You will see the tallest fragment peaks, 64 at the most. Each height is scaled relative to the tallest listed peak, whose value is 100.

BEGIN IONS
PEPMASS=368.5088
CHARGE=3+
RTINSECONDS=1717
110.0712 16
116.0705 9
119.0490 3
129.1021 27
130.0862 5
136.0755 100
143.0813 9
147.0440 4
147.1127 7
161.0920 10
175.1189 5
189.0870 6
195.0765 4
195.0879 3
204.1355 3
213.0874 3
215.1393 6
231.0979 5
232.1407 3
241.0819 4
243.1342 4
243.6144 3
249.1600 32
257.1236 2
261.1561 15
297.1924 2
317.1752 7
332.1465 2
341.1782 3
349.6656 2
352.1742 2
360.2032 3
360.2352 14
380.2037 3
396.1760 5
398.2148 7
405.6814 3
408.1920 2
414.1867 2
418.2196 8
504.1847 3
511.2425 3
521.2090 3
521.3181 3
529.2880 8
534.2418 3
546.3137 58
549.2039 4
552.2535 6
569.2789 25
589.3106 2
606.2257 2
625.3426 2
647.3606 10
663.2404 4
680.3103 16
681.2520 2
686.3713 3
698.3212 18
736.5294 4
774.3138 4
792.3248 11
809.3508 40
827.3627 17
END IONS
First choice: YIEEGNHGGK
Probability correct: 0.99
Next best: nothing close
Mass error: +0.2 ppm
Share of listed intensity explained: 59%
Backbone bonds with an ion: 7 of 9
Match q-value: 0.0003
Residues the ladder does not order: Y1-I2, G5-N6
Assigned peaks: [(110.0712, "Imm-H"), (129.1021, "y1-H2O"), (130.0862, "y1-NH3"), (136.0755, "Imm-Y"), (147.1127, "y1"), (195.0879, "int. HG"), (204.1355, "y2"), (215.1393, "int. IE-CO"), (243.1342, "int. IE"), (249.1600, "a2"), (261.1561, "y3"), (349.6656, "y7²⁺"), (380.2037, "y4-H2O"), (398.2148, "y4"), (414.1867, "y8²⁺"), (552.2535, "y6-NH3"), (569.2789, "y6"), (680.3103, "y7-H2O"), (698.3212, "y7"), (809.3508, "y8-H2O"), (827.3627, "y8")]

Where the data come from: The digesting enzyme was trypsin. Recorded on Orbitrap Exploris 480.